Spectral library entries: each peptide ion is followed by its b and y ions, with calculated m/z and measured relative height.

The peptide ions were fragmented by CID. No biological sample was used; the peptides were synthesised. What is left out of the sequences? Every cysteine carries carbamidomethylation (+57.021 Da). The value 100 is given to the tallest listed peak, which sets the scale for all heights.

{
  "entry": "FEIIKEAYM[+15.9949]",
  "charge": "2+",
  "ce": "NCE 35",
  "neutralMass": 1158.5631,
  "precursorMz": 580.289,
  "peaks": {"166.053": [3, "y1"], "277.118": [81, "b2"], "329.117": [29, "y2"], "390.202": [34, "b3"], "400.154": [2, "y3"], "442.233": [10, "y7²⁺"], "497.766": [2, "b8²⁺"], "503.286": [21, "b4"], "506.755": [1, "y8²⁺"], "529.196": [6, "y4"], "631.381": [2, "b5"], "657.291": [51, "y5"], "760.424": [3, "b6"], "770.375": [68, "y6"], "831.461": [31, "b7"], "883.459": [100, "y7"], "994.524": [25, "b8"], "1012.502": [2, "y8"]}
}

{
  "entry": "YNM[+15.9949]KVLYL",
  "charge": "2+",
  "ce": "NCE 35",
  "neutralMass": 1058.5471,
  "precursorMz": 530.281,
  "peaks": {"277.126": [10, "b4²⁺"], "278.114": [15, "b2"], "295.165": [58, "y2"], "318.210": [1, "y5²⁺"], "326.660": [1, "b5²⁺"], "383.202": [9, "b6²⁺"], "391.728": [5, "y6²⁺"], "408.249": [18, "y3"], "425.149": [12, "b3"], "448.749": [19, "y7²⁺"], "464.733": [100, "b7²⁺"], "507.318": [18, "y4"], "553.244": [8, "b4"], "635.413": [27, "y5"], "652.312": [26, "b5"], "765.396": [90, "b6"], "782.448": [29, "y6"], "896.491": [7, "y7"], "928.460": [45, "b7"]}
}

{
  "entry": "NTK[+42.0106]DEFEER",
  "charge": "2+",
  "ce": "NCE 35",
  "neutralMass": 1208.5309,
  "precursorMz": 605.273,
  "peaks": {"175.119": [3, "y1"], "216.098": [8, "b2"], "304.162": [20, "y2"], "386.203": [32, "b3"], "433.204": [27, "y3"], "497.727": [44, "y7²⁺"], "501.230": [12, "b4"], "548.251": [52, "y8²⁺"], "580.273": [35, "y4"], "630.273": [10, "b5"], "709.315": [26, "y5"], "777.341": [8, "b6"], "824.342": [100, "y6"], "906.384": [8, "b7"], "994.448": [69, "y7"], "1035.427": [5, "b8"]}
}

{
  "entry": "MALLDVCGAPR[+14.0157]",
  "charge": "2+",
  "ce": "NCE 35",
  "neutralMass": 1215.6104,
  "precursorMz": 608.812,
  "peaks": {"189.135": [5, "y1"], "203.085": [11, "b2"], "286.187": [56, "y2"], "287.642": [4, "y5²⁺"], "316.169": [41, "b3"], "337.176": [2, "y6²⁺"], "357.224": [9, "y3"], "394.690": [2, "y7²⁺"], "414.246": [32, "y4"], "429.253": [20, "b4"], "451.232": [12, "y8²⁺"], "507.774": [49, "y9²⁺"], "543.292": [6, "y10²⁺"], "544.280": [23, "b5"], "574.277": [77, "y5"], "643.348": [27, "b6"], "673.345": [30, "y6"], "788.372": [100, "y7"], "803.379": [16, "b7"], "860.400": [7, "b8"], "901.456": [49, "y8"], "931.438": [57, "b9"], "1014.540": [11, "y9"], "1028.490": [4, "b10"], "1085.577": [3, "y10"]}
}

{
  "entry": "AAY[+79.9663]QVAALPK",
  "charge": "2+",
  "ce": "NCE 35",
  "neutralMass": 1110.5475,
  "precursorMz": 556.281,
  "peaks": {"244.166": [87, "y2"], "357.250": [54, "y3"], "386.111": [30, "b3"], "428.287": [48, "y4"], "485.244": [7, "y8²⁺"], "499.324": [85, "y5"], "514.170": [27, "b4"], "520.762": [31, "y9²⁺"], "598.392": [38, "y6"], "613.238": [38, "b5"], "684.275": [27, "b6"], "726.451": [31, "y7"], "755.312": [54, "b7"], "868.396": [100, "b8"], "965.449": [3, "b9"], "969.481": [56, "y8"]}
}

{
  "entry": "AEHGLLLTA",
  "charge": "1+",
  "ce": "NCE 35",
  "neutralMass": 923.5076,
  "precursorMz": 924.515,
  "peaks": {"338.146": [2, "b3"], "395.167": [3, "b4"], "508.251": [17, "b5"], "621.336": [44, "b6"], "724.435": [14, "y7"], "734.420": [100, "b7"], "835.467": [58, "b8"]}
}

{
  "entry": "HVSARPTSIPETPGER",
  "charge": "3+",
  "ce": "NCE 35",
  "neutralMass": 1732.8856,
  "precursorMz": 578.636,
  "peaks": {"237.135": [7, "b2"], "393.193": [7, "y7²⁺"], "418.722": [2, "b8²⁺"], "458.236": [3, "y4"], "475.264": [8, "b9²⁺"], "551.305": [1, "b5"], "559.283": [7, "y5"], "638.836": [2, "b12²⁺"], "688.326": [2, "y6"], "705.870": [3, "y13²⁺"], "749.405": [100, "b7"], "780.394": [2, "b15²⁺"], "785.379": [12, "y7"], "798.921": [31, "y15²⁺"], "836.437": [1, "b8"], "949.521": [6, "b9"]}
}

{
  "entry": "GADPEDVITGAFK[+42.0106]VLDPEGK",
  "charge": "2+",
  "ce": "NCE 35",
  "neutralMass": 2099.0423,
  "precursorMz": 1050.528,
  "peaks": {"341.146": [1, "b4"], "430.230": [72, "y4"], "470.188": [3, "b5"], "545.257": [43, "y5"], "573.314": [3, "y10²⁺"], "585.215": [9, "b6"], "601.824": [1, "y11²⁺"], "652.348": [4, "y12²⁺"], "658.341": [39, "y6"], "672.328": [2, "b13²⁺"], "684.284": [33, "b7"], "757.409": [46, "y7"], "758.424": [7, "y14²⁺"], "797.368": [55, "b8"], "835.917": [3, "b16²⁺"], "880.459": [12, "y16²⁺"], "884.444": [6, "b17²⁺"], "898.415": [49, "b9"], "927.515": [47, "y8"], "928.986": [82, "y17²⁺"], "948.965": [3, "b18²⁺"], "955.437": [14, "b10"], "977.476": [6, "b19²⁺"], "986.499": [24, "y18²⁺"], "1022.018": [18, "y19²⁺"], "1026.474": [37, "b11"], "1074.583": [52, "y9"], "1145.620": [23, "y10"], "1173.542": [24, "b12"], "1202.642": [87, "y11"], "1303.689": [100, "y12"], "1343.648": [32, "b13"], "1416.773": [82, "y13"], "1442.716": [35, "b14"], "1515.842": [19, "y14"], "1555.800": [87, "b15"], "1630.869": [11, "y15"], "1670.827": [75, "b16"], "1767.880": [1, "b17"], "1856.964": [3, "y17"], "1896.923": [6, "b18"], "1953.944": [5, "b19"]}
}

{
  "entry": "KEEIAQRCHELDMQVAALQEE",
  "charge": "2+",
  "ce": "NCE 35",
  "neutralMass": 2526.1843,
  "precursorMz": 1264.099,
  "peaks": {"387.187": [3, "b3"], "405.162": [2, "y3"], "500.271": [2, "b4"], "518.246": [2, "y4"], "571.309": [2, "b5"], "589.283": [3, "y5"], "641.304": [1, "b10²⁺"], "660.320": [6, "y6"], "697.846": [3, "b11²⁺"], "699.367": [2, "b6"], "755.359": [7, "b12²⁺"], "756.854": [2, "y13²⁺"], "759.388": [4, "y7"], "820.880": [5, "b13²⁺"], "855.468": [7, "b7"], "884.909": [18, "b14²⁺"], "887.447": [4, "y8"], "914.919": [2, "y15²⁺"], "934.443": [26, "b15²⁺"], "969.962": [52, "b16²⁺"], "1005.480": [83, "b17²⁺"], "1014.467": [2, "y17²⁺"], "1015.499": [5, "b8"], "1018.487": [12, "y9"], "1062.022": [100, "b18²⁺"], "1071.009": [10, "y18²⁺"], "1126.052": [57, "b19²⁺"], "1133.514": [1, "y10"], "1135.531": [14, "y19²⁺"], "1152.558": [22, "b9"], "1190.573": [66, "b20²⁺"], "1200.052": [16, "y20²⁺"], "1246.598": [11, "y11"], "1281.600": [24, "b10"], "1394.685": [27, "b11"], "1509.711": [97, "b12"], "1512.700": [8, "y13"], "1640.752": [19, "b13"], "1672.731": [3, "y14"], "1768.811": [18, "b14"], "1828.832": [5, "y15"], "1867.879": [25, "b15"], "1938.916": [11, "b16"], "1956.890": [2, "y16"]}
}

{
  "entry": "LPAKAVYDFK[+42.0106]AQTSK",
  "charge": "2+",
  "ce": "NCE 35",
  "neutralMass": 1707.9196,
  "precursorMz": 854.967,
  "peaks": {"282.181": [5, "b3"], "335.193": [11, "y3"], "410.276": [20, "b4"], "463.251": [24, "y4"], "481.313": [15, "b5"], "483.748": [3, "y8²⁺"], "503.274": [3, "b9²⁺"], "534.288": [27, "y5"], "580.382": [43, "b6"], "588.327": [2, "b10²⁺"], "614.814": [1, "y10²⁺"], "623.845": [1, "b11²⁺"], "650.333": [4, "y11²⁺"], "687.874": [3, "b12²⁺"], "704.394": [17, "y6"], "714.380": [49, "y12²⁺"], "738.398": [3, "b13²⁺"], "743.445": [27, "b7"], "749.899": [21, "y13²⁺"], "781.914": [3, "b14²⁺"], "798.425": [58, "y14²⁺"], "966.489": [43, "y8"], "1005.540": [16, "b9"], "1129.552": [100, "y9"], "1175.646": [23, "b10"], "1228.621": [64, "y10"], "1246.683": [13, "b11"], "1299.658": [70, "y11"], "1374.742": [13, "b12"], "1427.753": [16, "y12"], "1475.789": [6, "b13"], "1498.790": [8, "y13"], "1562.821": [2, "b14"]}
}

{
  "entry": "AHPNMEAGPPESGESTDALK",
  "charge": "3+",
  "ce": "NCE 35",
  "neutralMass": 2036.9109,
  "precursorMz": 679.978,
  "peaks": {"209.103": [1, "b2"], "260.197": [3, "y2"], "306.156": [1, "b3"], "331.234": [3, "y3"], "382.195": [2, "y7²⁺"], "404.674": [6, "b8²⁺"], "446.261": [9, "y4"], "453.200": [17, "b9²⁺"], "454.222": [7, "y9²⁺"], "501.727": [5, "b10²⁺"], "518.743": [3, "y10²⁺"], "547.309": [7, "y5"], "551.240": [7, "b5"], "566.248": [24, "b11²⁺"], "567.270": [5, "y11²⁺"], "609.764": [49, "b12²⁺"], "615.796": [100, "y12²⁺"], "634.341": [24, "y6"], "638.275": [9, "b13²⁺"], "644.307": [50, "y13²⁺"], "702.796": [16, "b14²⁺"], "746.312": [9, "b15²⁺"], "751.319": [23, "b7"], "763.383": [14, "y7"], "796.836": [3, "b16²⁺"], "808.341": [77, "b8"], "809.867": [2, "y16²⁺"], "820.405": [37, "y8"], "854.349": [3, "b17²⁺"], "866.888": [2, "y17²⁺"], "889.868": [8, "b18²⁺"], "905.393": [4, "b9"], "907.437": [28, "y9"], "915.415": [9, "y18²⁺"], "946.410": [15, "b19²⁺"], "1002.446": [2, "b10"], "1036.479": [3, "y10"], "1131.489": [3, "b11"], "1133.532": [29, "y11"], "1230.585": [5, "y12"]}
}